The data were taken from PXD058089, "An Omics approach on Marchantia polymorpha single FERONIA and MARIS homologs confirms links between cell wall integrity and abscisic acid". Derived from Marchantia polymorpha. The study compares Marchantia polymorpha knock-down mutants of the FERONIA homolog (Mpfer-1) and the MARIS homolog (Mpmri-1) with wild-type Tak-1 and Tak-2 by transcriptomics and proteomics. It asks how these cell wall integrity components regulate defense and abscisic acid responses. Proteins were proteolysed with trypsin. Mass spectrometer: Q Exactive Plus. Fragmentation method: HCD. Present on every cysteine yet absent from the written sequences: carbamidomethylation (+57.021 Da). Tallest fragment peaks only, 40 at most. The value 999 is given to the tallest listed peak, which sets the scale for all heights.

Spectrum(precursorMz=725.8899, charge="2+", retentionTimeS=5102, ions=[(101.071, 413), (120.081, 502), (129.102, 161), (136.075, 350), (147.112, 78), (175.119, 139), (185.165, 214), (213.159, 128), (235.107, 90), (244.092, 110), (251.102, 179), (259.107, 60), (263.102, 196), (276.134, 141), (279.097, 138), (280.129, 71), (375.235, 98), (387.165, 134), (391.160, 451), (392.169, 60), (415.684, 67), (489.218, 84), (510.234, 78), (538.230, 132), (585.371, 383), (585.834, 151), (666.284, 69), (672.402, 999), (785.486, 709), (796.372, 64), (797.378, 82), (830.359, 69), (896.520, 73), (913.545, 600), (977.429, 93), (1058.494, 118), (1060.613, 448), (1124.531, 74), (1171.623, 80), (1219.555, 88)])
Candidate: FDQFQISPLSIR (0.99)
Modified residues: none
Monoisotopic mass: 1449.7616 Da
Precursor error: +2.5 ppm
Bond coverage: 8 of 11
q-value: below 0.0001
Residues whose order the peaks leave open: F1-D2, P8-L9, S10-I11
Assigned peaks: 175.119 is y1, 375.235 is y3, 585.371 is y5, 672.402 is y6, 785.486 is y7, 913.545 is y8, 1060.613 is y9, 263.102 is b2, 391.160 is b3, 538.230 is b4, 666.284 is b5, 896.520 is y8-NH3, 585.834 is y10-H2O²⁺, 235.107 is a2, 510.234 is a4, 244.092 is internal DQ, 276.134 is internal QF, 101.071 is Q immonium, 120.081 is F immonium